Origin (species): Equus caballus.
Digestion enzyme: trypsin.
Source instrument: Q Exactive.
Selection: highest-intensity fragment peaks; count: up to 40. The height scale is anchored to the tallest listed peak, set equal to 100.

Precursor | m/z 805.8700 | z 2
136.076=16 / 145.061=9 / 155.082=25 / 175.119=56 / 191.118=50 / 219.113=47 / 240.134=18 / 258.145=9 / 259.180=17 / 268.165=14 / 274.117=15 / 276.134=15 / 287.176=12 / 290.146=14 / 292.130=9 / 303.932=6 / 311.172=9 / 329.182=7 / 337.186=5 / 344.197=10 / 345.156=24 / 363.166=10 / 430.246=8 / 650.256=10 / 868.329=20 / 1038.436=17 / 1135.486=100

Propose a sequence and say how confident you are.
AFGSLPGLSMC[Carbamidomethyl]AEDR
Assignment confidence: 99%

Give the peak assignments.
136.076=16 [none] / 145.061=9 [int GS] / 155.082=25 [int PG] / 175.119=56 [y1+] / 191.118=50 [a2+] / 219.113=47 [b2+] / 240.134=18 [int GSL-H2O] / 258.145=9 [int GSL] / 259.180=17 [none] / 268.165=14 [int LPG] / 274.117=15 [int FGS-H2O] / 276.134=15 [b3+] / 287.176=12 [none] / 290.146=14 [y2+] / 292.130=9 [int FGS] / 303.932=6 [none] / 311.172=9 [none] / 329.182=7 [none] / 337.186=5 [none] / 344.197=10 [none] / 345.156=24 [b4-H2O+] / 363.166=10 [b4+] / 430.246=8 [none] / 650.256=10 [y5+] / 868.329=20 [y7+] / 1038.436=17 [y9+] / 1135.486=100 [y10+]

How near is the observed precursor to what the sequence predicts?
We calculate m/z 805.8687, so the error is +1.6 ppm.

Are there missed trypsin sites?
Zero missed sites.

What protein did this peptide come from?
Ceruloplasmin (CP, F6PQ46), residues 265 to 279.

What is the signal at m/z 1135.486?
The ion y10+ accounts for m/z 1135.486: the last 10 residues (PGLSMCAEDR), charge 1+.